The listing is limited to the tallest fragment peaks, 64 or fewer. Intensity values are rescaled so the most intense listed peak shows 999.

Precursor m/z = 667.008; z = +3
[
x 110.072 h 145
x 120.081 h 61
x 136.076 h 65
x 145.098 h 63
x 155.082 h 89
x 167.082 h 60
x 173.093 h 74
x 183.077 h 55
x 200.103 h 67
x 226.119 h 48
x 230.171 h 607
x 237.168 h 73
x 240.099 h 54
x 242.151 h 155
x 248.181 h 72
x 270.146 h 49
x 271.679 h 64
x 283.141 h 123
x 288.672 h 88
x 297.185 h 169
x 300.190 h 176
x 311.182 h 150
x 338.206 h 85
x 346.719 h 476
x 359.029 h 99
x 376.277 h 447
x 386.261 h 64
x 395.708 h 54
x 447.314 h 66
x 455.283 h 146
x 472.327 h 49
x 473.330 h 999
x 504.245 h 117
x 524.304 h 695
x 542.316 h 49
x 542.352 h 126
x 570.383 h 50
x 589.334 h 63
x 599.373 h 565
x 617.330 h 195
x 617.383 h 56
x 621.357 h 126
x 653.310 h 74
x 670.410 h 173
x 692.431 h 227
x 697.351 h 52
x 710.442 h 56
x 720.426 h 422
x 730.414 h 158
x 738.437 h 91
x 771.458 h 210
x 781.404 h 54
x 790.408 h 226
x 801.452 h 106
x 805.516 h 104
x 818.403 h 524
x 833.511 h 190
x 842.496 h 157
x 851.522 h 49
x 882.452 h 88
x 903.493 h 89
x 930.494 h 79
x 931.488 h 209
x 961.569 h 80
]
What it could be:
* [+229.1629]-PQS[+79.9663]PVIQATAGS[+79.9663]PK[+229.1629] 99%
Theoretical neutral mass: 1997.9994 Da
Share of listed intensity explained: 65%
Backbone bonds with an ion: 6 of 13
Protein match: Brefeldin A-inhibited guanine nucleotide-exchange protein 2 (Arfgef2, A2A5R2)
Protein's organism: Mus musculus
Identified fragments: 145.10 (int AT-CO) | 155.08 (int AT-H2O) | 173.09 (int AT) | 200.10 (int QA) | 230.17 (tag ion) | 237.17 (y2^2) | 242.15 (int IQ) | 271.68 (y3-H3PO4^2) | 300.19 (y4-H3PO4^2) | 376.28 (y1) | 455.28 (b2) | 473.33 (y2) | 524.30 (b3-H3PO4) | 542.35 (y3-H3PO4) | 599.37 (y4-H3PO4) | 621.36 (b4-H3PO4) | 670.41 (y5-H3PO4) | 697.35 (y4) | 720.43 (b5-H3PO4) | 771.46 (y6-H3PO4) | 790.41 (a5) | 818.40 (b5) | 833.51 (b6-H3PO4) | 842.50 (y7-H3PO4) | 903.49 (a6) | 931.49 (b6) | 961.57 (b7-H3PO4)

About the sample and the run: The sample analysed here came from Mus musculus. Conditions of this sample: strain: C57BL/6J; material: pancreatic islets.